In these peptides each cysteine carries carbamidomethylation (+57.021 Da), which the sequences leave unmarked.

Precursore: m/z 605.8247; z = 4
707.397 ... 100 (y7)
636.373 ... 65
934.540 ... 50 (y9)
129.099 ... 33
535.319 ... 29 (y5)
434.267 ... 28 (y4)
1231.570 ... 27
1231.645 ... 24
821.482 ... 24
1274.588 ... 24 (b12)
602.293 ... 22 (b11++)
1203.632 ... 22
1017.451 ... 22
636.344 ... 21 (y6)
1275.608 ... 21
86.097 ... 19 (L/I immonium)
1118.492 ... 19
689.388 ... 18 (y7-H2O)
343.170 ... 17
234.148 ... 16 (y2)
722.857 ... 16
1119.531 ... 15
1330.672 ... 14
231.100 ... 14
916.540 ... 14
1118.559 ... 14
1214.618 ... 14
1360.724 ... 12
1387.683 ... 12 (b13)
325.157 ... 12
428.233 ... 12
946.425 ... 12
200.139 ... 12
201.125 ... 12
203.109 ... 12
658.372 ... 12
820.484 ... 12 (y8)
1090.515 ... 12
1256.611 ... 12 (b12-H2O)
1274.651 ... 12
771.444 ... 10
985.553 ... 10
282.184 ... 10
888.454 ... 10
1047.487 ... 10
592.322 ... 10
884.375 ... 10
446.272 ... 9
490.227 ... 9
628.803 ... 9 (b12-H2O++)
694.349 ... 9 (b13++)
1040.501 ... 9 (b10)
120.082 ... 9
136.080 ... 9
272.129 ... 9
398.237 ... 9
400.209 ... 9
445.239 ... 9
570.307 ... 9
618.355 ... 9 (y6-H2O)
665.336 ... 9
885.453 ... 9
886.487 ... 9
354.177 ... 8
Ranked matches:
1) GVTEDDGRPIYALVNLATTSISK - strong
Mods: none
Elemental formula: C105H174N28O37
Calculated mass: 2419.2595 Da
Backbone bonds with an ion: 11 of 22
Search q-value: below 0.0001

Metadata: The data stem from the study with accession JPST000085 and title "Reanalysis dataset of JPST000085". This sample is of Homo sapiens origin. Deep single-shot proteome profiling of a human induced pluripotent stem cell line using a two-meter monolithic silica C18 capillary column without prefractionation. There are no experimental groups; runs appear to be repeated analyses of three samples. Sample conditions: strain: 585A1 induced pluripotent stem cell line; material: cells. The proteins had been digested by trypsin. The instrument in this experiment was TripleTOF 5600.